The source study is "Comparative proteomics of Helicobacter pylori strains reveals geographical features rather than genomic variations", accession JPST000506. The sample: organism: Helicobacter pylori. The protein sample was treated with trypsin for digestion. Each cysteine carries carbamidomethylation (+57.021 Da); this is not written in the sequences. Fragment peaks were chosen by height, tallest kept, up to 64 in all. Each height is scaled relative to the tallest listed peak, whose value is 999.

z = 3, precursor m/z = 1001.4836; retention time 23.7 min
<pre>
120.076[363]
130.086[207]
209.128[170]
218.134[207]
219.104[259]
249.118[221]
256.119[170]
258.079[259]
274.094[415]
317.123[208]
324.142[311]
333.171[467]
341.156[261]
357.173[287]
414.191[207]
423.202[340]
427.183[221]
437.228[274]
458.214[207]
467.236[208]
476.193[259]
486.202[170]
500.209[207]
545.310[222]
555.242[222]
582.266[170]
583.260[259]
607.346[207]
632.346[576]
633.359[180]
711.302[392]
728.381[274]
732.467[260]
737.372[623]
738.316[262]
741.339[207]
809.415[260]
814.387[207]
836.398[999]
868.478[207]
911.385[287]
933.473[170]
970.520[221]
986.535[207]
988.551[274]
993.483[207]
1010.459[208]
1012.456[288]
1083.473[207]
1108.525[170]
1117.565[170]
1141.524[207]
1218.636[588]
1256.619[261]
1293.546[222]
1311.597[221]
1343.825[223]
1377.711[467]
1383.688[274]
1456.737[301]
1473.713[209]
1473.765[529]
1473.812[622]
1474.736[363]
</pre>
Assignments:
333.17: y3 +DAK
1117.57: y10
1218.64: y11 +T
1473.77: y14 +PSA
737.37: y14++
414.19: b5
836.40: b8 +WHV
933.47: b9 +P
467.24: b9++
1311.60: b12 +CFA
130.09: y1-NH3
970.52: y9-H2O
1456.74: y14-NH3
728.38: y14-H2O++
582.27: b6-H2O
583.26: b6-NH3
437.23: internal-IWH
476.19: internal-PCFA
Proposed peptide: GGN(deam)AIWHVPCFAAFPSATENELSVLDAK
Conf.: 0.50
Competing matches: n/a
Observed mass: 3001.429 Da